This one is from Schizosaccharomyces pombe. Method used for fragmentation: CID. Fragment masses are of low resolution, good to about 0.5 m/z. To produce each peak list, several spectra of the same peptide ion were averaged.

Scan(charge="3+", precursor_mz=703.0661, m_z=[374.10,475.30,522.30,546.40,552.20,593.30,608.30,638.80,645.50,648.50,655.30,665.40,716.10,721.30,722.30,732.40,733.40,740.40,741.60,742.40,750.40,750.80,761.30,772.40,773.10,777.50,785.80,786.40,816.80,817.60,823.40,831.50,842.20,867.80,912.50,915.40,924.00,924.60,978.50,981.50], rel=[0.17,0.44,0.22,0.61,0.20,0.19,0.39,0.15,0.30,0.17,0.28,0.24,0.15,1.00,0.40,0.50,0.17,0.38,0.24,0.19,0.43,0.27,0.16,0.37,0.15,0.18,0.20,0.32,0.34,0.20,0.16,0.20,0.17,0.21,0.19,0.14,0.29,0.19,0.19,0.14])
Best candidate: IFYLALPPDVFVSVATNLK [99%]
Residues the ladder does not order: I1-F2, Y3-L4, P7-V10, S13-V14, N17-L18
Peak labels: y3 at 374.10, y4 at 475.30, y5 at 546.40, y7 at 732.40, y8 at 831.50, y9 at 978.50, y14^2 at 750.40, y15^2 at 786.40, y17^2 at 924.00, b5 at 608.30, b6 at 721.30, b11^2 at 638.80, b15^2 at 816.80, b16^2 at 867.80, b18^2 at 981.50, b14-H2O^2 at 772.40, y6 or y12^2 at 645.50, b6 isotope at 722.30, y7 isotope at 733.40